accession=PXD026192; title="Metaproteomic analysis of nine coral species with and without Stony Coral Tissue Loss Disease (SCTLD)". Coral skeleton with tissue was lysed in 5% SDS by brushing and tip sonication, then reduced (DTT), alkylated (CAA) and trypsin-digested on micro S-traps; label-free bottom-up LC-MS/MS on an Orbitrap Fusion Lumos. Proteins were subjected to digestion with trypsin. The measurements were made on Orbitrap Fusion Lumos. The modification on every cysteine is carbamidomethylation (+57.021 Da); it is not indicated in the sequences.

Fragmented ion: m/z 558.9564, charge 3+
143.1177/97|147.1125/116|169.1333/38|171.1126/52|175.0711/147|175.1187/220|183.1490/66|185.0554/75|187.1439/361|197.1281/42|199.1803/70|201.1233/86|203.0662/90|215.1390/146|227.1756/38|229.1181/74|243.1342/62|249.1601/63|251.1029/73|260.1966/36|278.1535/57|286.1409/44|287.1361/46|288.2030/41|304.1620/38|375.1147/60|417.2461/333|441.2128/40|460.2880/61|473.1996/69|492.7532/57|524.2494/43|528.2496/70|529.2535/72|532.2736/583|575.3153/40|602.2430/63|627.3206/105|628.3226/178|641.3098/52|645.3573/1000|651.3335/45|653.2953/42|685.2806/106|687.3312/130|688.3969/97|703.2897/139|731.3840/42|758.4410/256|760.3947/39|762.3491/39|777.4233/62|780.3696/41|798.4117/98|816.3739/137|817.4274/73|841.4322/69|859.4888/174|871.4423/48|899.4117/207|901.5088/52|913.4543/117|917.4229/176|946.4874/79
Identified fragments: {"175.1187": "y1 +R", "304.1620": "y2 +E", "417.2461": "y3 +L", "532.2736": "y4 +D", "645.3573": "y5 +L", "758.4410": "y6 +I", "859.4888": "y7 +T", "215.1390": "b2 +TL", "816.3739": "b7", "917.4229": "b8 +T", "287.1361": "y2-NH3", "197.1281": "b2-H2O", "899.4117": "b8-H2O", "187.1439": "a2", "199.1803": "internal-IL-CO", "201.1233": "internal-LD-CO", "227.1756": "internal-IL", "229.1181": "internal-LD", "243.1342": "internal-LE"}
Best hit: TLKDNEDTILDLER
Estimated confidence: almost certain
Calculated mass: 1673.8472 Da
Error: +0.1 ppm
Share of listed intensity explained: 56%
Bond coverage: 8 of 13
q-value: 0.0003
Residues the ladder does not order: T1-L2, K3-D7